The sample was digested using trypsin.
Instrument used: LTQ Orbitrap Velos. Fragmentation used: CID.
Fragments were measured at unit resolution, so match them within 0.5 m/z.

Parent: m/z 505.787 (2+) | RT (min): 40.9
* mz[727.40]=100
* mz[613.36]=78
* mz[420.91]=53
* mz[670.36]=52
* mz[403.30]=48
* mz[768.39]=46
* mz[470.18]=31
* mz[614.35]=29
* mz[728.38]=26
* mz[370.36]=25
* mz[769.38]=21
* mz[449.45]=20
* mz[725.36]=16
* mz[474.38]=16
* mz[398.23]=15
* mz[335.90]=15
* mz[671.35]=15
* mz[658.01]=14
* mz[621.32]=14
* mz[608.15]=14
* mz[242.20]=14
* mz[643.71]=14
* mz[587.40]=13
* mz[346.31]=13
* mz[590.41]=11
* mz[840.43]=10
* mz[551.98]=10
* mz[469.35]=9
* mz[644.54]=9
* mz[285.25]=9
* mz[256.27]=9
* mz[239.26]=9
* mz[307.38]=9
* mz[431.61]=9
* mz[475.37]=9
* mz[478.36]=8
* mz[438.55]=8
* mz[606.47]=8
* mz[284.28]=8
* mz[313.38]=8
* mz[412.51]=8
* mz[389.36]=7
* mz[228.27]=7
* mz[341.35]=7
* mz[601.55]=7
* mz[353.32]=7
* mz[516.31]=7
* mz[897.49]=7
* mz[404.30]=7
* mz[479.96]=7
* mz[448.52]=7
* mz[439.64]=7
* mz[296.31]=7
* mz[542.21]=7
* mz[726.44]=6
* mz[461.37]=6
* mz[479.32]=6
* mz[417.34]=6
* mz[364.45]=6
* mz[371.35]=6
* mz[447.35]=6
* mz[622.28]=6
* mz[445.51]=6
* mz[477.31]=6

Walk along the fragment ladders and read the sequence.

Charge 2+ and m/z 505.787 put the neutral mass of the precursor at 1009.559 Da.

y series read C-terminus first; origin at water plus a proton (19.018):
y? 346.31: +327.29 = a gap, not read here
y? 403.30: +56.99 = G
y? 516.31: +113.01 = L/I
y? 613.36: +97.05 = P
y? 670.36: +57.00 = G
y? 727.40: +57.04 = G
y? 840.43: +113.03 = L/I
y? 897.49: +57.06 = G
Last y -> MH+ (whole peptide): 113.08 = L/I

From the N-terminus, the b series, with one proton (1.007) as its origin:
b? 284.28: +283.27 = a gap that fits P + W (order open)
b? 341.35: +57.07 = G
b? 398.23: +56.88 = G

Together the steps give LGLGGPLG<gap 327.29>, with each open stretch written as its mass. L is written for L/I.

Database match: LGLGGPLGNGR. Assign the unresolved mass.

327.29 Da is NGR, whose residues add up to 327.166.
Whole peptide: calculated 1009.567 Da, measured 1009.559.

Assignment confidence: 99%
Identified fragments: y8+ 727.40 | y6+ 613.36 | y9++ 420.91 | y7+ 670.36 | y4+ 403.30 | y6+ isotope 614.35 | y8+ isotope 728.38 | y10++ 449.45 | b5+ 398.23 | y7++ 335.90 | y7+ isotope 671.35 | y3+ 346.31 | b7-H2O+ 590.41 | y9+ 840.43 | a3+ 256.27 | y6++ 307.38 | b3+ 284.28 | a4+ 313.38 | b4+ 341.35 | y5+ 516.31 | y10+ 897.49 | y4+ isotope 404.30 | b6-H2O+ 477.31